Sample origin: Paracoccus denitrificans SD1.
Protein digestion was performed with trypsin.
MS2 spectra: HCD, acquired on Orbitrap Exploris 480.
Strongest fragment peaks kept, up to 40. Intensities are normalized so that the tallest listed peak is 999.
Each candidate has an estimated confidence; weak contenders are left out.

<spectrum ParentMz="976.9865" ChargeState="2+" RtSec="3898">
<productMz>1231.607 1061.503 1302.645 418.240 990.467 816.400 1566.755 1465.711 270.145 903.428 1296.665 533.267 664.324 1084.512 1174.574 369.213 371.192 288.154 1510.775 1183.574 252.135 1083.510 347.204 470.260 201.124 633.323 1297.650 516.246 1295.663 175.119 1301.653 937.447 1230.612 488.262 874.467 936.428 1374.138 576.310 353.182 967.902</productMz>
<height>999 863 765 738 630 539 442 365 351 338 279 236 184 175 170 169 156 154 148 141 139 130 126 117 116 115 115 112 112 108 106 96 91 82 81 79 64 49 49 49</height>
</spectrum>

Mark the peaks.
- 175.119: y1 +R
- 347.204: y3 +TA
- 418.240: y4 +A
- 533.267: y5 +N[Deamidated]
- 816.400: y7 +PW
- 903.428: y8 +S
- 990.467: y9 +S
- 1061.503: y10 +A
- 1174.574: y11 +L
- 1231.607: y12 +G
- 1302.645: y13 +A
- 1465.711: y14 +Y
- 1566.755: y15 +T
- 201.124: b2 +VT
- 288.154: b3 +S
- 516.246: y5-17
- 270.145: b3-18
- 369.213: b4-18
- 470.260: b5-18
- 633.323: b6-18
- 874.467: b9-18

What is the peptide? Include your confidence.
VTSVTYAGLASSPWN[Deamidated]ATAR, probability 0.99

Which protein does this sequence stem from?
O-acetylhomoserine sulfhydrolase (Pden_1933, A1B3D2), residues 314 to 332.